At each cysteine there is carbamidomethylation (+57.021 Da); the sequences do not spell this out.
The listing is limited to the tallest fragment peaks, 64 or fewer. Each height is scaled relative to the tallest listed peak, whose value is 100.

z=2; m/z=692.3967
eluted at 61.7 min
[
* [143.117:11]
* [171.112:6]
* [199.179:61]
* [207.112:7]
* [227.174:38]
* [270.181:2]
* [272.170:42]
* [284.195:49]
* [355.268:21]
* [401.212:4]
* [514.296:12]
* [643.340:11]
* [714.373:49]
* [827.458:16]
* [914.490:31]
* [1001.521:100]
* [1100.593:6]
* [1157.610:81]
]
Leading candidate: LLGVSSLAELEPR [0.65]; LLGVSSIAELEPR [0.35]
Precursor neutral mass: 1382.779 Da
Interpreted peaks, assuming the first: {"y2": 272.170, "y3": 401.212, "y4": 514.296, "y5": 643.340, "y6": 714.373, "y7": 827.458, "y8": 914.490, "y9": 1001.521, "y10": 1100.593, "y11": 1157.610, "b2": 227.174, "b3": 284.195, "a2": 199.179, "internal LG-CO": 143.117, "internal LG": 171.112, "internal LGV": 270.181}

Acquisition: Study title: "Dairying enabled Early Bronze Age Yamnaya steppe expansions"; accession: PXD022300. Conditions of this sample: organism: Homo sapiens; material: dental calculus (ancient). Protease: trypsin. MS/MS acquired on Q Exactive HF.